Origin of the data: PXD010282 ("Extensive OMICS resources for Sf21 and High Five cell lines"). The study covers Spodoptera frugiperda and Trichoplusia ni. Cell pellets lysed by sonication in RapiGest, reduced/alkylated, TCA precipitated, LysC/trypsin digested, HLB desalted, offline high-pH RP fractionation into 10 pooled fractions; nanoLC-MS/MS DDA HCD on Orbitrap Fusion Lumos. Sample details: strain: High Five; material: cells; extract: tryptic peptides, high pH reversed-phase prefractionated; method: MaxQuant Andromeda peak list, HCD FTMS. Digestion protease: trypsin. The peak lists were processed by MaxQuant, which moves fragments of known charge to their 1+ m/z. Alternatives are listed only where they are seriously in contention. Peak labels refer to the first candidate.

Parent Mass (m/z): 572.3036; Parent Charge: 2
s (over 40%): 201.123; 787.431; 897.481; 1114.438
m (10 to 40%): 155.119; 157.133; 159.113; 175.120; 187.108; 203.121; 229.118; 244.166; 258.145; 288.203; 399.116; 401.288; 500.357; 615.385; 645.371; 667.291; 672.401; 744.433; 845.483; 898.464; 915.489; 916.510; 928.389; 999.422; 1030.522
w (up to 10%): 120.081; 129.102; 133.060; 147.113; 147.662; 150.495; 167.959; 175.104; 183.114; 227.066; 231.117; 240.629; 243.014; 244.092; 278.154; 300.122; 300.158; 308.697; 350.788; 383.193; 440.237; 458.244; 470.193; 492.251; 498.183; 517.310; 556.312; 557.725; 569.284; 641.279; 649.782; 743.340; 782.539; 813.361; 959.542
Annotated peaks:
| m/z | ion |
|---|---|
| 175.120 | y1 |
| 288.203 | y2 |
| 401.288 | y3 |
| 500.357 | y4 |
| 615.385 | y5 |
| 672.401 | y6 |
| 787.431 | y7 |
| 915.489 | y8 |
| 458.244 | y8(2+) |
| 1030.522 | y9 |
| 229.118 | b2 |
| 897.481 | y8-18 |
| 898.464 | y8-17 |
| 201.123 | a2 |
| 244.092 | internal DQ |
Top hit: LDQN(+0.98)GDVILR - high
Modified residues: deamidation on N4
Monoisotopic mass: 1142.5932 Da
Error: -0.4 ppm
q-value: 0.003
From protein: MOXD1 homolog 1-like (LOC113499082, A0A7E5W3P6)
Position in protein: 86-95
Measured neutral mass: 1142.593 Da